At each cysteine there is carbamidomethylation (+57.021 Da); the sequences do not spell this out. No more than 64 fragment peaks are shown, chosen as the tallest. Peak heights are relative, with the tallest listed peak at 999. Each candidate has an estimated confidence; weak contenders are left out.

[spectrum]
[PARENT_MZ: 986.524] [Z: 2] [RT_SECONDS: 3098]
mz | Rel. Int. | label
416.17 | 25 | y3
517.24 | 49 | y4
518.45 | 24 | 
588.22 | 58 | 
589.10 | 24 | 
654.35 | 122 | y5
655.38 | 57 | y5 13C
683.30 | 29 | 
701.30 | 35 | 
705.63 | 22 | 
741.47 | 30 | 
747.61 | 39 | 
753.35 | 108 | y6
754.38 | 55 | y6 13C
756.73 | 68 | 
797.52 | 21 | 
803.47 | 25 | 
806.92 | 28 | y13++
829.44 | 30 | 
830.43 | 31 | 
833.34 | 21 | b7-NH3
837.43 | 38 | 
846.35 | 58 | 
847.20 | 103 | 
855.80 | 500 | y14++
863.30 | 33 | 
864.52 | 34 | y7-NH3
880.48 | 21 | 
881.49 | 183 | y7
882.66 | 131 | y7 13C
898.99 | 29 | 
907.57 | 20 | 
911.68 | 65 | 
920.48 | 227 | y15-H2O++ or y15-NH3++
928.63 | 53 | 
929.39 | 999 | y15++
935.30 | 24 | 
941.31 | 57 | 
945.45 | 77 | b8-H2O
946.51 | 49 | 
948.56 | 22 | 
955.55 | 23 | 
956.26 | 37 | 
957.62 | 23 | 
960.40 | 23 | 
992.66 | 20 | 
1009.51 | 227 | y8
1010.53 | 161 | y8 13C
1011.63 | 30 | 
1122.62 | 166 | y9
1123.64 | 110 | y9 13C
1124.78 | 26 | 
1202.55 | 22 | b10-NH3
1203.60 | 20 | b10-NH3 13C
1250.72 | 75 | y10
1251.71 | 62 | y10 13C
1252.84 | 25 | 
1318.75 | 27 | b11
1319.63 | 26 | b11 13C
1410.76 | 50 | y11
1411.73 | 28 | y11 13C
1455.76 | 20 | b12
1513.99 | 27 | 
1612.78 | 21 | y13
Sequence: DFPTTCKIKQVHTLQR - 99%
Formula: C86H142N26O25S
Calculated mass: 1971.0360 Da
Share of listed intensity explained: 75%
Protein: Acid phosphatase (pho1, P08091)
Location: 53-68
Protein's organism: Schizosaccharomyces pombe
Peptide ends: one end was not made by the enzyme

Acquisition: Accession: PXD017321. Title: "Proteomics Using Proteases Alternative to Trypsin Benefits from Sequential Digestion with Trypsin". Sample from Schizosaccharomyces pombe OY26. Recorded for this sample: strain: oy26; material: whole cell lysate; extract: in-gel digest with AspN. Cleaved with Asp-N. The peptide ions were fragmented by CID; the mass spectrometer was LTQ Orbitrap Elite. Fragment tolerance: 0.5 m/z.